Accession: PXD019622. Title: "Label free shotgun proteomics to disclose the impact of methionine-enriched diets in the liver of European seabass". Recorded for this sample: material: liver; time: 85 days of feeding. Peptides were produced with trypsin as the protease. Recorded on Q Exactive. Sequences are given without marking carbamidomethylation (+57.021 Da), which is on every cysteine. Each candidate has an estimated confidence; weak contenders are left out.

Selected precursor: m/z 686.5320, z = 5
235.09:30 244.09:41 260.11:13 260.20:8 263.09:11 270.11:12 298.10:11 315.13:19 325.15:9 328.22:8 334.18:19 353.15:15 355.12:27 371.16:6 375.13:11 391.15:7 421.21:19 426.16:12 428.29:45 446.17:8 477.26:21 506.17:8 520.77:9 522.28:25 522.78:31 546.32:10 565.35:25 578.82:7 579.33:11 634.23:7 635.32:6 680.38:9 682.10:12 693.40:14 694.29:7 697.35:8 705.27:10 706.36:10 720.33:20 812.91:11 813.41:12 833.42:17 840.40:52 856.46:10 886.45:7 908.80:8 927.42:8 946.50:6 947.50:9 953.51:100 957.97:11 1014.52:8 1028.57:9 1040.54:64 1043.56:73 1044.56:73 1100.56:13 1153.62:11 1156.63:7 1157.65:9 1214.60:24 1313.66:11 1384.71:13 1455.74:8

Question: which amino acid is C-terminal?
K (lysine).

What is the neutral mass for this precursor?
Evaluating 5 × (m/z − 1.00728) gives 3427.624 Da.

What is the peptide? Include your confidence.
1) MMQDAGAPDGTLNVIHGQHAAVNFICDHPAIK: secure, 99%

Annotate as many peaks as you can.
- 235.09: a2
- 244.09: int DAG
- 260.20: y2
- 263.09: b2
- 270.11: int PDG
- 315.13: int QDA
- 371.16: int PDGT
- 375.13: int MQD
- 391.15: b3
- 428.29: y4
- 446.17: int MQDA
- 506.17: b4
- 565.35: y5
- 634.23: b6
- 680.38: y6
- 705.27: b7
- 840.40: y7
- 908.80: y25+++
- 957.97: y17++
- 1014.52: y18++
- 1100.56: y9
- 1214.60: y10
- 1313.66: y11
- 1384.71: y12
- 1455.74: y13
Looks chimeric with: GYISPYFINTAK (2+), giving b3 334.18, b4 421.21, y5 546.32, y6 693.40, y7 856.46, y8 953.51, y9 1040.54, y10 1153.62